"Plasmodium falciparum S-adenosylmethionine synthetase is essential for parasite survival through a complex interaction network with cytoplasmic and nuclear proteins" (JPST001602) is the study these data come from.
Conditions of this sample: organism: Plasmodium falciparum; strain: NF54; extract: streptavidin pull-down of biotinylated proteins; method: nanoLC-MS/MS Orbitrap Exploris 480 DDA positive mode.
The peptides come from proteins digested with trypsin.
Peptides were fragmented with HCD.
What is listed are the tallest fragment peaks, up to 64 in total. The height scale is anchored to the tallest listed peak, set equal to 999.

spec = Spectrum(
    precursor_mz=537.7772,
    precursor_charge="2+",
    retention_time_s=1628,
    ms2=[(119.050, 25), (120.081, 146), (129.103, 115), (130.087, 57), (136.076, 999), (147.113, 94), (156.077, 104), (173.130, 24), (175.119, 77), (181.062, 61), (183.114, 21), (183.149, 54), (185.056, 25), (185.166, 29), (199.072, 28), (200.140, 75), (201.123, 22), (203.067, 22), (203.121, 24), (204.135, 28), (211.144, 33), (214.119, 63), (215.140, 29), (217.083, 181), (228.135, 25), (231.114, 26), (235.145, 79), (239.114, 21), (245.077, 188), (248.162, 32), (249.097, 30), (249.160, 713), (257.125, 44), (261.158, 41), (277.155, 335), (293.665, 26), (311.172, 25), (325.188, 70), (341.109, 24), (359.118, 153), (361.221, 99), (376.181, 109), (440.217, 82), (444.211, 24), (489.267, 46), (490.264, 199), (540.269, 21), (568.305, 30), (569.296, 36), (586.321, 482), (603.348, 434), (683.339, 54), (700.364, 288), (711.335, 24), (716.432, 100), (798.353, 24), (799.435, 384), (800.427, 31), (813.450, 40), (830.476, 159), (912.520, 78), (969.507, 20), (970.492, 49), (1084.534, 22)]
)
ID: DENILESVR
Probability: 0.99
Formula: C44H75N13O18
Mass error: +4.2 ppm
Intensity explained: 31%
Bond coverage: 6 of 8
Precursor neutral mass: 1073.540 Da
Explained peaks: y1 175.119, a2 217.083, b2 245.077, y5-NH3²⁺ 293.665, b3-H2O 341.109, b3 359.118, y3 361.221, y4 490.264, y5-NH3 586.321, y5 603.348, y6 716.432, y7-NH3 813.450, y7 830.476